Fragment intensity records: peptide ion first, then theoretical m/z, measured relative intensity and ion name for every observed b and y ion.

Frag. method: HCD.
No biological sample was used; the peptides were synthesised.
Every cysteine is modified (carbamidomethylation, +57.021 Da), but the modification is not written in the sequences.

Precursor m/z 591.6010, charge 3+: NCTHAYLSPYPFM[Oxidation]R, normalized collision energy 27
175.12; 5 "y1",
283.64; 24 "y4++",
374.15; 5 "b6++",
413.70; 40 "y6++",
457.22; 9 "y7++",
469.22; 5 "y3",
474.21; 9 "b8++",
522.73; 13 "b9++",
566.28; 100 "y4",
584.22; 7 "b5",
729.34; 14 "y5",
747.29; 23 "b6",
749.86; 4 "y12++",
826.39; 43 "y6",
829.88; 6 "y13++",
860.37; 17 "b7",
913.42; 12 "y7",
947.40; 32 "b8",
1207.52; 5 "b10"

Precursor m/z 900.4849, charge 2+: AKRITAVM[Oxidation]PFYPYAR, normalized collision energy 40
175.12; 100 "y1",
200.14; 23 "b2",
246.16; 6 "y2",
356.24; 47 "b3",
506.27; 48 "y4",
641.41; 9 "b6",
669.34; 9 "y5",
740.48; 21 "b7",
887.51; 9 "b8",
913.46; 61 "y7"

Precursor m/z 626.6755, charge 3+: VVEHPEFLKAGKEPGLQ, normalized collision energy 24
147.08; 81 "y1",
199.14; 38 "b2",
328.19; 6 "b3",
414.23; 31 "y4",
464.27; 12 "y9++",
465.25; 25 "b4",
540.30; 6 "b9++",
575.82; 12 "b10++",
707.39; 75 "y13++",
728.39; 25 "y7",
732.90; 12 "b13++",
775.92; 50 "y14++",
799.43; 44 "y8",
809.93; 6 "b15++",
838.41; 12 "b7",
840.44; 100 "y15++",
866.48; 88 "b16++",
889.98; 12 "y16++",
927.53; 6 "y9",
951.49; 31 "b8"

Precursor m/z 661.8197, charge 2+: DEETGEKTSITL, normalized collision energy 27
132.10; 19 "y1",
233.15; 100 "y2",
245.08; 47 "b2",
346.23; 2 "y3",
374.12; 21 "b3",
475.17; 10 "b4",
489.21; 2 "b9++",
532.19; 2 "b5",
545.75; 1 "b10++",
596.27; 18 "b11++",
661.23; 6 "b6",
662.41; 10 "y6",
789.33; 1 "b7",
791.45; 4 "y7",
848.47; 20 "y8",
890.37; 5 "b8",
949.52; 21 "y9",
977.41; 13 "b9",
1078.56; 8 "y10",
1090.49; 25 "b10",
1191.54; 4 "b11"

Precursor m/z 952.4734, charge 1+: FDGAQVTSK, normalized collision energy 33
147.11; 16 "y1",
234.14; 38 "y2",
263.10; 25 "b2",
320.12; 75 "b3",
335.19; 100 "y3",
391.16; 75 "b4",
434.26; 74 "y4",
519.22; 99 "b5",
562.32; 34 "y5",
618.29; 35 "b6",
633.36; 8 "y6",
690.38; 62 "y7",
719.34; 12 "b7",
805.41; 11 "y8"

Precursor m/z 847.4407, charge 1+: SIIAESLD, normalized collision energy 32
134.04; 1 "y1",
201.12; 100 "b2",
247.13; 19 "y2",
314.21; 95 "b3",
334.16; 9 "y3",
385.24; 45 "b4",
463.20; 6 "y4",
514.29; 13 "b5",
534.24; 4 "y5",
601.32; 7 "b6",
647.32; 2 "y6"